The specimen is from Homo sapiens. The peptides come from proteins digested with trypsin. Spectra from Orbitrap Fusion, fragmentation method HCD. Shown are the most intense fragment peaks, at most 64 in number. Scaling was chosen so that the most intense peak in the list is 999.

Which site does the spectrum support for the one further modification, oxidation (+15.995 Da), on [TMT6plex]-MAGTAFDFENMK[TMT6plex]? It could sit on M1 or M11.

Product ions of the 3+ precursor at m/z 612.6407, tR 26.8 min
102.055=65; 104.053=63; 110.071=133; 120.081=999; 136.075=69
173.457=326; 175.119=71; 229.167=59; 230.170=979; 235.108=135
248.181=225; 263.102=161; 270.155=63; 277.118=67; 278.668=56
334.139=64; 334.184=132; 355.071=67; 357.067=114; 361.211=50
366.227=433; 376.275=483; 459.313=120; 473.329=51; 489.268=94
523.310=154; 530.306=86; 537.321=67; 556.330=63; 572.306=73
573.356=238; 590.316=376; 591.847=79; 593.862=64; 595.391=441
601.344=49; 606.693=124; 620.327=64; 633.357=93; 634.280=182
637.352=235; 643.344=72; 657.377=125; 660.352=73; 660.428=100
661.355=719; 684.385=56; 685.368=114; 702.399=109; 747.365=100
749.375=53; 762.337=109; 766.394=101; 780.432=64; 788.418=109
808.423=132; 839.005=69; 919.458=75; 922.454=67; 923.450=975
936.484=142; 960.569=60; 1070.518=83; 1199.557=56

A modification at M11 accounts for b(4) at 590.316, b(5) at 661.355 and b(7) at 923.450, whereas one at M1 does not. The position is M11, as in [TMT6plex]-MAGTAFDFENM[Oxidation]K[TMT6plex].

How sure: 99%
Peak annotations: 376.28 y(1); 523.31 y(2); 637.35 y(3); 766.39 y(4); 361.21 b(1); 489.27 b(3); 590.32 b(4); 661.36 b(5); 808.42 b(6); 923.45 b(7); 1070.52 b(8); 1199.56 b(9); 459.31 y(2)-CH4SO; 573.36 y(3)-CH4SO; 620.33 y(3)-NH3; 702.40 y(4)-CH4SO; 749.38 y(4)-NH3; 572.31 b(4)-H2O; 643.34 b(5)-H2O; 633.36 a(5); 780.43 a(6); 235.11 int. FD-CO; 263.10 int. FD; 277.12 int. FE; 334.14 int. AFD; 102.06 imm E; 104.05 imm M; 120.08 imm F; 230.17 whole tag